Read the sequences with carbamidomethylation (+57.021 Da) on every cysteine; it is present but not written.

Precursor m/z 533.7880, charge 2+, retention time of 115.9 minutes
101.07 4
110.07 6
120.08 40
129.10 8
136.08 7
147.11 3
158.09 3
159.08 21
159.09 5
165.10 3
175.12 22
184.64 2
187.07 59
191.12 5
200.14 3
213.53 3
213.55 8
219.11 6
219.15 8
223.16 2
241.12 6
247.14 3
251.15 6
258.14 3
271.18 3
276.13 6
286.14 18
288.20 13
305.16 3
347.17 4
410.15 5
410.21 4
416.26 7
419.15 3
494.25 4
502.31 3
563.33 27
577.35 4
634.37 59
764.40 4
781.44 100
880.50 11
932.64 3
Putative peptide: DAVFAFQLR
P(correct): 99%
Other candidates: none
Mods: none
Elemental formula: C50H75N13O13
Precursor mass error: +0.7 ppm
Share of listed intensity explained: 83%
Bond coverage: 7 of 8
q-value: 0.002
Protein: Uncharacterized protein (DPMN_027140, A0A9D4LU75)
Residues: 396-404
Precursor neutral mass: 1065.561 Da
Termini: one end was not made by the enzyme
Residues the ladder does not order: D1-A2
Interpreted peaks: 781.44 y_6+ | 187.07 b_2+ | 634.37 y_5+ | 120.08 immonium F | 563.33 y_4+ | 175.12 y_1+ | 159.08 a_2+ | 286.14 b_3+ | 288.20 y_2+ | 880.50 y_7+ | 219.15 internal VF-CO | 416.26 y_3+ | 219.11 internal FA | 276.13 internal FQ | 191.12 internal FA-CO | 347.17 internal AFQ | 101.07 immonium Q | 764.40 y_6-NH3+ | 158.09 y_1-NH3+ | 258.14 a_3+ | 247.14 internal VF | 271.18 y_2-NH3+

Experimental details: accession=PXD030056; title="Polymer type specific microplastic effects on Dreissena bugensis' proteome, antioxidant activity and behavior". Sample from Dreissena rostriformis bugensis. The sample: material: digestive gland. Enzyme used for proteolysis: trypsin. Mass spectrometer used: Q Exactive HF-X.